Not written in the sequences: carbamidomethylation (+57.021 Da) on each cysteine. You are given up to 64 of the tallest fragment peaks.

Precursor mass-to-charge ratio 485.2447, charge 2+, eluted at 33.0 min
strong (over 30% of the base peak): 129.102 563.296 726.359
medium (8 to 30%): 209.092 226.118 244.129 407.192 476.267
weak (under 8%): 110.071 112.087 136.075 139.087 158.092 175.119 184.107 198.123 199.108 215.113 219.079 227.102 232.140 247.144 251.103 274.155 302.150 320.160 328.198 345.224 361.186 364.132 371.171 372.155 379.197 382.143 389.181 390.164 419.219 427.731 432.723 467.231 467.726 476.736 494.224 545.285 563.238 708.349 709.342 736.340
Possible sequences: {"DKYSMIGR": 0.99}
Modified residues: none; Share of listed intensity explained: 70%; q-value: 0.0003; Order not fixed by the main ion series: none
Interpreted peaks:
ion	m/z
immonium R-NH3	112.087
immonium Y	136.075
y1-NH3	158.092
y1	175.119
y2-NH3	215.113
int SM	219.079
b2-H2O	226.118
b2-NH3	227.102
y2	232.140
b2	244.129
int YS	251.103
y3-NH3	328.198
y3	345.224
int YSM-H2O	364.132
a3	379.197
int YSM	382.143
b3-H2O	389.181
b3-NH3	390.164
b3	407.192
y7-NH3 2+	419.219
y7 2+	427.731
y4	476.267
b4	494.224
y5-H2O	545.285
y5	563.296
y6-H2O	708.349
y6	726.359

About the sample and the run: Digestion of the proteins employed trypsin. Fragmentation was carried out by HCD, with Orbitrap Exploris 480 as the instrument.